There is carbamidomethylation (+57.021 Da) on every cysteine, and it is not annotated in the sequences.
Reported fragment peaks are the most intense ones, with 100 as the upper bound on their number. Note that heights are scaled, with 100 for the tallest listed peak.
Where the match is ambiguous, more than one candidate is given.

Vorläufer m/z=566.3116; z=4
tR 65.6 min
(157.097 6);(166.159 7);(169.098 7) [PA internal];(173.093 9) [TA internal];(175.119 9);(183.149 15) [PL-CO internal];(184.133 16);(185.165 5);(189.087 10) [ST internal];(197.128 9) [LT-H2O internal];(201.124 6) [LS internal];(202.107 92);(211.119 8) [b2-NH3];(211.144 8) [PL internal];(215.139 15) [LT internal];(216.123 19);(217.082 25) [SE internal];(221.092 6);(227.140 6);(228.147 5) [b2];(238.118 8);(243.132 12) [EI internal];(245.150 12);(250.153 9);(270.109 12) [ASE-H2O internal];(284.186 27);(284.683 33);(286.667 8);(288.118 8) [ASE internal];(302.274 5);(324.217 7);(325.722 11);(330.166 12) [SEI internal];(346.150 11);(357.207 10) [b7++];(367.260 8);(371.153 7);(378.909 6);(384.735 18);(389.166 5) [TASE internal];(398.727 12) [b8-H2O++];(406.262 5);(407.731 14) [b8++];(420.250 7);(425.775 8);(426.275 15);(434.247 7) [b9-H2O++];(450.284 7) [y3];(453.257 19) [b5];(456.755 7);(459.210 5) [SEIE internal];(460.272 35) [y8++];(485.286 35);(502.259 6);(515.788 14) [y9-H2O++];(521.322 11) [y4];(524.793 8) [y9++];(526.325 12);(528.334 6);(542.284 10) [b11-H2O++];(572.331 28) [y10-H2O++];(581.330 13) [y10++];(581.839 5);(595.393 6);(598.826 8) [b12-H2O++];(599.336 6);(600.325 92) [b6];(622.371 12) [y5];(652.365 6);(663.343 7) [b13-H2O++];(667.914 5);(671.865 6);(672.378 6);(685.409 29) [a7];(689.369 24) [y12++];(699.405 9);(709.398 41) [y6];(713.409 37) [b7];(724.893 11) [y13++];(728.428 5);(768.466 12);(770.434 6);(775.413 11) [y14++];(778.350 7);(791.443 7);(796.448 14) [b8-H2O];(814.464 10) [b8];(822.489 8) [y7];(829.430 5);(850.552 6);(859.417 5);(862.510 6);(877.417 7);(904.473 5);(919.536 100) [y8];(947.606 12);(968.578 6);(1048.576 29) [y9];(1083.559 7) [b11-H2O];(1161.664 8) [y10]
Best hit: ARPAGFLTASEIEPLSTAFRK 99%
Elemental formula: C102H164N28O30; Monoisotopic mass: 2261.2168 Da; Explained intensity: 58%; Cleavages seen: 14 of 20; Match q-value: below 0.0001; Source protein: Thioredoxin (Esi_0023_0152, D8LJ01); Residues: 427-447; Species: Ectocarpus siliculosus; Neutral mass: 2261.217 Da

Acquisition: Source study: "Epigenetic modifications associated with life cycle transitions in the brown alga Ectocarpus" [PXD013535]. The sample comes from Ectocarpus siliculosus. Sample details: strain: Ec32; material: histones from isolated nuclei; extract: acid-extracted histones, SDS-PAGE gel band, protease digest. The sample was digested using trypsin. Acquisition details: instrument Q Exactive HF-X, fragmentation HCD.